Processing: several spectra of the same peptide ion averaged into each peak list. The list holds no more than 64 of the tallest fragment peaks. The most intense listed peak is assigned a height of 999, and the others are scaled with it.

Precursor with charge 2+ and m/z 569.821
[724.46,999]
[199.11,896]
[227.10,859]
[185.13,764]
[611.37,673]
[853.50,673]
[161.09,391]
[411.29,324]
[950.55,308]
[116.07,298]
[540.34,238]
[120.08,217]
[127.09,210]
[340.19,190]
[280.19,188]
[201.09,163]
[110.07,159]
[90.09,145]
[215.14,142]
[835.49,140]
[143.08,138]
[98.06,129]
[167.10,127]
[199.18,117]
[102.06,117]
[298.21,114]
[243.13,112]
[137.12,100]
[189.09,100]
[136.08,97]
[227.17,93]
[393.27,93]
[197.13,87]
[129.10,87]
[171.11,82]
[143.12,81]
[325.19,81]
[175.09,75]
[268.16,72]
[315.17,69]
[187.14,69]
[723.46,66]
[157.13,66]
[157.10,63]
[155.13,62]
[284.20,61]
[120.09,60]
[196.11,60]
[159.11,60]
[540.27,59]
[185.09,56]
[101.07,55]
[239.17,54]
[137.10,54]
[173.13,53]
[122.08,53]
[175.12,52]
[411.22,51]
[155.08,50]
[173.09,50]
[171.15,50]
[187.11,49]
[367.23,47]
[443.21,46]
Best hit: TSPELAELLR[Label:13C(6)15N(4)] (99%)
Formula: C43[13C]6H85N9[15N]4O17
Theoretical neutral mass: 1137.6269 Da
Explained intensity: 69%
Species: Escherichia coli
Peak assignments: 185.13 (y(1)); 298.21 (y(2)); 411.29 (y(3)); 540.34 (y(4)); 611.37 (y(5)); 724.46 (y(6)); 853.50 (y(7)); 950.55 (y(8)); 189.09 (b(2)); 835.49 (y(7)-H2O); 161.09 (a(2)); 157.10 (SP-CO internal); 173.09 (AE-CO internal); 185.09 (SP internal); 199.11 (PE-CO internal); 199.18 (LL-CO internal); 201.09 (AE internal); 215.14 (EL-CO internal); 227.10 (PE internal); 227.17 (LL internal); 243.13 (EL internal); 340.19 (PEL internal); 411.22 (PELA internal); 443.21 (ELAE internal); 540.27 (PELAE internal); 102.06 (Imm-E)

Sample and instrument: Sample organism: Escherichia coli. MS2 fragmentation method: HCD.